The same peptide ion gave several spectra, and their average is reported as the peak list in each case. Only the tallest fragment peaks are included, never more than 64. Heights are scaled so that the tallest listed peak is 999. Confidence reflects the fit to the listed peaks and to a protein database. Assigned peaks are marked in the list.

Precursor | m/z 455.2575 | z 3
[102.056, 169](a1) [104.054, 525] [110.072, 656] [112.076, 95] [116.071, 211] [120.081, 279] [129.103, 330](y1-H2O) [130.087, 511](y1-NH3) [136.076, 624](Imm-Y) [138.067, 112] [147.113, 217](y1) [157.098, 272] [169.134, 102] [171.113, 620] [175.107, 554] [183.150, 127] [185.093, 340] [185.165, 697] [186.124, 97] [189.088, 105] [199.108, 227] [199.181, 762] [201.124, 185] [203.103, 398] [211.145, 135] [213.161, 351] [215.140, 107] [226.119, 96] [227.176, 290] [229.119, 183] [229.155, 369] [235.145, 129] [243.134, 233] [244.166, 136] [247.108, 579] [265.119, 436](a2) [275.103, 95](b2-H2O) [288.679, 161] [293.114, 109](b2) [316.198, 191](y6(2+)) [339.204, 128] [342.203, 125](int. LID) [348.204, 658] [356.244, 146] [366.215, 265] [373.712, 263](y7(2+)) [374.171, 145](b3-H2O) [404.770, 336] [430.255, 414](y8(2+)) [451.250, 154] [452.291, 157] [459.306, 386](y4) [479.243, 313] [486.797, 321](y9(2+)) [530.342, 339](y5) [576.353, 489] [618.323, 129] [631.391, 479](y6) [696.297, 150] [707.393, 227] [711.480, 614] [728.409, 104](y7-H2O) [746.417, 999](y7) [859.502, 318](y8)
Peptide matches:
#1 EYVLIDTAGVRK (confidence 99%)
Elemental formula: C61H102N16O19
Matched intensity: 34%
Bonds covered: 8 of 11
Source protein: GTPase Der (der, P0A6P5)
Protein's organism: Escherichia coli
Order not shown by the fragments: E1-Y2, G9-R11

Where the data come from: In terms of species, the sample is from Escherichia coli. Fragmentation mode: HCD.